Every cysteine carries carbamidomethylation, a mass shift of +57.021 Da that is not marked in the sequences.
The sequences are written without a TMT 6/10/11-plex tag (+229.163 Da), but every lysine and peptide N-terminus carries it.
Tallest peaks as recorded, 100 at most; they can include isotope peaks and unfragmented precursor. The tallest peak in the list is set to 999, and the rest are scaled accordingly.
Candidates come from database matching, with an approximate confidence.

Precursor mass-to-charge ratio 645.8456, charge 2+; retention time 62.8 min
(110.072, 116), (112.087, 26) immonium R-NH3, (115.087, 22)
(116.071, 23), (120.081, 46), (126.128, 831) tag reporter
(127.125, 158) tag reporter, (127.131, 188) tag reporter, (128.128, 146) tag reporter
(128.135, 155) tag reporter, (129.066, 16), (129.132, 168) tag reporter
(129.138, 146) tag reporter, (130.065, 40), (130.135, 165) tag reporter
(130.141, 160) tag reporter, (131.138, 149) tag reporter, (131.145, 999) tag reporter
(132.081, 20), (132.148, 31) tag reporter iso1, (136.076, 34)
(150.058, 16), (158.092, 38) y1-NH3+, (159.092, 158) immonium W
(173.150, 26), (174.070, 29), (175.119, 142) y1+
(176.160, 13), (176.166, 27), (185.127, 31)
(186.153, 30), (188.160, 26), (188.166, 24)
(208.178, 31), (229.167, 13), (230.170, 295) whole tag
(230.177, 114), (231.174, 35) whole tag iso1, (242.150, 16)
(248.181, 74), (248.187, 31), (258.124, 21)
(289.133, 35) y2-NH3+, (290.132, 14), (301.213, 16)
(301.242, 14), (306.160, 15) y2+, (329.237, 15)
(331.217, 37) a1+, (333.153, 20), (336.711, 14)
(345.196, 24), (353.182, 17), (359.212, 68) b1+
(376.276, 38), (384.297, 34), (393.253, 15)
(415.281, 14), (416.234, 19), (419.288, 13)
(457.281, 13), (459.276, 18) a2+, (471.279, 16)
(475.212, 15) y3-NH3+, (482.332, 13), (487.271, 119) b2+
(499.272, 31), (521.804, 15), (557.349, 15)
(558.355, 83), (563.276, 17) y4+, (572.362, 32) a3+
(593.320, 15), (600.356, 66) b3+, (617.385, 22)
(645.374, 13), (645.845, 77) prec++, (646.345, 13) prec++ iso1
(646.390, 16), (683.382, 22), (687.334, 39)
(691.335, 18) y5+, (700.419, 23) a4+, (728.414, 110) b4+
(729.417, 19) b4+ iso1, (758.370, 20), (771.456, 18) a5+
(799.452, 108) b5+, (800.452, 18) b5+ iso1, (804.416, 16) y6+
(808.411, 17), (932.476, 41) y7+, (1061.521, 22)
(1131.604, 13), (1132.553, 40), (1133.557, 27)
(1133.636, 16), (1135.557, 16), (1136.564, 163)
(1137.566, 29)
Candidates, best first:
1. EQIQAWMR 99%
Modified residues: only the fixed ones
Molecular formula: C54[13C]4H92N15[15N]O15S
Calculated monoisotopic mass: 1289.6753 Da
Precursor mass error: +1.0 ppm
Intensity explained: 73%
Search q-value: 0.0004
From protein: Ubiquitin conjugation factor E4 B (UBE4B, O95155)
Measured neutral mass: 1289.677 Da

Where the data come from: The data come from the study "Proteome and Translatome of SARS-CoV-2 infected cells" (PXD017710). Biological source: Homo sapiens. Experimental condition: run type: fraction series; material: cells; fraction: 5. The digestion used trypsin. Spectra from Q Exactive HF, fragmentation method HCD.